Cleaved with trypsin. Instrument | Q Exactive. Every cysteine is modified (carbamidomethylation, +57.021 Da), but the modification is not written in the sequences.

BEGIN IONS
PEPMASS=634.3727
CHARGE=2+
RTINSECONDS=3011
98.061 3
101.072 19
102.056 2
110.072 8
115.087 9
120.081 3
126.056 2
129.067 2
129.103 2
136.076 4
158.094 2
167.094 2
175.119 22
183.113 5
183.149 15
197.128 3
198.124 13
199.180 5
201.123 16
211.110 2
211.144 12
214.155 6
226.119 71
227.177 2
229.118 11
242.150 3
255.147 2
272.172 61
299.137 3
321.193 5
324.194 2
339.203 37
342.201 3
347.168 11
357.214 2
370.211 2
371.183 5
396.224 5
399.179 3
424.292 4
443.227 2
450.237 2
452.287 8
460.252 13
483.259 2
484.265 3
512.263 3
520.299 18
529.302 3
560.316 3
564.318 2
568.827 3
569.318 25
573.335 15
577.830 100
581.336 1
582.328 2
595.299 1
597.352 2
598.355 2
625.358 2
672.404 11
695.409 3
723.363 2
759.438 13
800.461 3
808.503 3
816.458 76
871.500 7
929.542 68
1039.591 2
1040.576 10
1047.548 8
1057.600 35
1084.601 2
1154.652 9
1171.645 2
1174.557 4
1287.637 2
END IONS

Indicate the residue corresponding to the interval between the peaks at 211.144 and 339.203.
That is a gap of 128.059, so it matches glutamine (Q) (residue mass 128.059).

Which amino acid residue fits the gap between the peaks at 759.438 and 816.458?
Gap: 57.020 | Match: glycine (G) | Residue mass: 57.021

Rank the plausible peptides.
IPQLGSVIIGDR
Probability correct: 99%

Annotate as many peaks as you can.
101.072 (imm Q) | 158.094 (y1-NH3) | 175.119 (y1) | 183.149 (a2) | 198.124 (internal-PQ-CO) | 199.180 (internal-II-CO) | 211.144 (b2) | 214.155 (internal-QL-CO) | 226.119 (internal-PQ) | 227.177 (internal-II) | 242.150 (internal-QL) | 321.193 (b3-H2O) | 339.203 (b3) | 347.168 (y3) | 357.214 (internal-LGSV) | 396.224 (internal-PQLG) | 424.292 (a4) | 443.227 (y4-NH3) | 452.287 (b4) | 460.252 (y4) | 483.259 (internal-PQLGS) | 520.299 (y10-H2O(2+)) | 529.302 (y10(2+)) | 568.827 (y11-H2O(2+)) | 569.318 (y11-NH3(2+)) | 573.335 (y5) | 577.830 (y11(2+)) | 582.328 (internal-PQLGSV) | 672.404 (y6) | 695.409 (b7) | 759.438 (y7) | 816.458 (y8) | 929.542 (y9) | 1039.591 (y10-H2O) | 1040.576 (y10-NH3) | 1057.600 (y10) | 1154.652 (y11)

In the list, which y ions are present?
y1, y3, y4, y5, y6, y7, y8, y9, y10 and y11.

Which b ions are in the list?
b2, b3, b4 and b7.